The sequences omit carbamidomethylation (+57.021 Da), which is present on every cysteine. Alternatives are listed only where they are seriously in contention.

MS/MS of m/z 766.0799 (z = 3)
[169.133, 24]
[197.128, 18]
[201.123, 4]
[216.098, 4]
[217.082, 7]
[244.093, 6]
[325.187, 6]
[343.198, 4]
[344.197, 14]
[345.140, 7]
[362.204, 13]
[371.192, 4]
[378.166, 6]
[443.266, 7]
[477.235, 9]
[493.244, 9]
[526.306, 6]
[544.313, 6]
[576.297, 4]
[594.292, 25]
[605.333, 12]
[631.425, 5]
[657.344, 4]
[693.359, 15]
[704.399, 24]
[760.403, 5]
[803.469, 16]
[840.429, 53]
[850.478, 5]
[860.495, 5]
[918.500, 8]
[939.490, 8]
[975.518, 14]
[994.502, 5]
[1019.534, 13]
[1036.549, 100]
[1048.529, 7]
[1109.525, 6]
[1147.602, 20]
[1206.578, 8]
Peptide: VKDVYVVTDQIPVFVTMSQK (99%)
Mods: none | Calculated monoisotopic mass: 2295.2185 Da | Explained intensity: 84% | Bonds covered: 13 of 19
Identified fragments: 169.133: internal-PV-28 | 197.128: internal-PV | 201.123: internal-VT | 216.098: internal-SQ | 217.082: internal-TD | 244.093: internal-DQ | 325.187: b3-18 | 343.198: b3 | 344.197: y3-18 | 345.140: internal-TDQ | 362.204: y3 | 378.166: internal-DVY | 443.266: internal-PVFV | 477.235: internal-DVYV | 493.244: y4 | 544.313: internal-PVFVT | 594.292: y5 | 605.333: b5 | 693.359: y6 | 704.399: b6 | 760.403: precursor-17^3 | 803.469: b7 | 840.429: y7 | 939.490: y8 | 1019.534: b9 | 1036.549: y9 | 1147.602: b10

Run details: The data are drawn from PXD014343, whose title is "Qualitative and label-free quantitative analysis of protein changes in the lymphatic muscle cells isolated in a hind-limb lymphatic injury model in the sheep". The sample material stems from Ovis aries. Conditions of this sample: material: primary lymphatic muscle cells (cultured); medium: DMEM high glucose with 10% fetal bovine serum; pooling: cells pooled from three sheep by leg of origin. Enzyme used for proteolysis: trypsin. For these measurements the instrument was Q Exactive.